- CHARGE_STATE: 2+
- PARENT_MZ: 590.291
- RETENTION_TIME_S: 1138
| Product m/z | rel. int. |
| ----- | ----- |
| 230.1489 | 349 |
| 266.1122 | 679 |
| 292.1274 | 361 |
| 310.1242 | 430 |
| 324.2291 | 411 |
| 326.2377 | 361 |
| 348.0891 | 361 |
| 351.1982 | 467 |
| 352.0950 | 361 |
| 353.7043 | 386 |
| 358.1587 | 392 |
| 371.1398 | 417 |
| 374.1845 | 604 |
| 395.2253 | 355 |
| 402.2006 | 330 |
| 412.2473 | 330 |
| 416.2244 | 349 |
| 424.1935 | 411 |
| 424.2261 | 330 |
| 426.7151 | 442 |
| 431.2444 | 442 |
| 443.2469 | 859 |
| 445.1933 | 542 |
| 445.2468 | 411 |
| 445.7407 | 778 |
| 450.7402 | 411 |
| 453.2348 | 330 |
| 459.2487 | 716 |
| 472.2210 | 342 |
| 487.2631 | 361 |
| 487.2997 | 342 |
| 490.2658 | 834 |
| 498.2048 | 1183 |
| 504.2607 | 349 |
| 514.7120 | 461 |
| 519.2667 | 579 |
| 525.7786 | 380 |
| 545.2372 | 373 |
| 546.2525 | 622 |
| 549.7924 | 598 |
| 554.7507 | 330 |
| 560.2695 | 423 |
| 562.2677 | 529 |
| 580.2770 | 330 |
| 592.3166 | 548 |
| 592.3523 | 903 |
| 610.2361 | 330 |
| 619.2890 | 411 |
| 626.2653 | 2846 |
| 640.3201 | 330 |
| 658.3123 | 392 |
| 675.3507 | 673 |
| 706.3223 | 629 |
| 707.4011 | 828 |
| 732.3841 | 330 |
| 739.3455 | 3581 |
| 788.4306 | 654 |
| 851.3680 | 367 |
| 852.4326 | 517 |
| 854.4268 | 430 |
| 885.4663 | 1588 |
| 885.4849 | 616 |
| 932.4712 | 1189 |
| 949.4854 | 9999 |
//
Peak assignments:
498.2048,y4
626.2653,y5 +Q
739.3455,y6 +L
852.4326,y7 +I
426.7151,y7++
949.4854,y8 +P
562.2677,y5-CH4SO
675.3507,y6-CH4SO
788.4306,y7-CH4SO
885.4849,y8-CH4SO
324.2291,int. PIL
Peptide call: ETPILQM[+15.9949]M[+15.9949]GK [99%]
Mods: oxidation on M7 and oxidation on M8; Calculated monoisotopic mass: 1178.5675 Da; Share of listed intensity explained: 45%; Protein: sn-glycerol-3-phosphate-binding periplasmic protein UgpB (ugpB, Q578E6); Protein positions: 370-379; Taxon: Brucella abortus; Stretches of unproven order: E1-T2, M7-K10

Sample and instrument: Species: Brucella abortus. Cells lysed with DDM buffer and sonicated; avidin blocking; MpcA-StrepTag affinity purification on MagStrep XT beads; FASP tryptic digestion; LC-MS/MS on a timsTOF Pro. Sample conditions: material: cell lysate; extract: Strep-tag affinity pull-down of MpcA (MagStrep XT beads). The protein sample was treated with trypsin for digestion. MS instrument: timsTOF Pro.